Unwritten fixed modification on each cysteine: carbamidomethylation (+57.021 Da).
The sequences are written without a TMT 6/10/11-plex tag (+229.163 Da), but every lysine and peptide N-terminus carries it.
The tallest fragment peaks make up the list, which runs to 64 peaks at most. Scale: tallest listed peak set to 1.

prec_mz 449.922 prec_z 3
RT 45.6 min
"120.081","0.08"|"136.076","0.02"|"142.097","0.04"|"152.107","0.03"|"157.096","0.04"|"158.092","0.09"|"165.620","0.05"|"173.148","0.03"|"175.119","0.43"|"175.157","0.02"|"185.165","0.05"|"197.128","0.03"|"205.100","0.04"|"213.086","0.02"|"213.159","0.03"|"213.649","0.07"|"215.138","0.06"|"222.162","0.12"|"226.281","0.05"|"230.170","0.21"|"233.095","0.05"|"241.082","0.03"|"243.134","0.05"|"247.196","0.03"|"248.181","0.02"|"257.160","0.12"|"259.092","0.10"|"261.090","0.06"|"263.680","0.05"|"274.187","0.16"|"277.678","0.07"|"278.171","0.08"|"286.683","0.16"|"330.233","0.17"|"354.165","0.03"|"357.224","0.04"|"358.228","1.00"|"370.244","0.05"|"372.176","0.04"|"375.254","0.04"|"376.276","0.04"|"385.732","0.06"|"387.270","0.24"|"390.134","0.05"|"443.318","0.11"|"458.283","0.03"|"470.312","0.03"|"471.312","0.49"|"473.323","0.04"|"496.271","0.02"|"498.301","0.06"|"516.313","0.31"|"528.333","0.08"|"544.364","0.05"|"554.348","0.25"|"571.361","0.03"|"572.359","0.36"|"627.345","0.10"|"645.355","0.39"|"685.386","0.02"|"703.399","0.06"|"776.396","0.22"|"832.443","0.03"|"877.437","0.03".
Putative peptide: QITMEELVR
Reliability: confident, 99%
Other possibilities: -
Modifications: only the fixed ones | Elemental formula: C55[13C]4H103N14[15N]O18S | Calculated monoisotopic mass: 1346.7431 Da | Cleavages seen: 8 of 8 | Protein: Plectin (PLEC, Q15149) | Location: 4028-4036 | Species: Homo sapiens | Neutral mass: 1346.744 Da | Order not shown by the fragments: none
Fragment ions: b1 = 358.228, b2 = 471.312, y1 = 175.119, y5 = 645.355, b3 = 572.359, y4 = 516.313, b3-18 = 554.348, y3 = 387.270, y6 = 776.396, intact tag = 230.170, a1 = 330.233, y2 = 274.187, y2-17 = 257.160, a2 = 443.318, y5-18 = 627.345, EE internal = 259.092, y1-17 = 158.092, y4-18 = 498.301, ME internal = 261.090, IT internal = 215.138, b4 = 703.399, LV-28 internal = 185.165, MEE internal = 390.134, a3 = 544.364, y3-17 = 370.244, EL internal = 243.134, TM internal = 233.095, EEL internal = 372.176, TM-28 internal = 205.100, EEL-18 internal = 354.165, IT-18 internal = 197.128, y7 = 877.437, b5 = 832.443, LV internal = 213.159, EE-18 internal = 241.082, b4-18 = 685.386

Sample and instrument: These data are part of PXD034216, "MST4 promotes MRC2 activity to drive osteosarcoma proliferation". Organism of origin: Homo sapiens. The enzyme used for digestion was trypsin. The peptide ions were fragmented by HCD; the mass spectrometer was Orbitrap Fusion.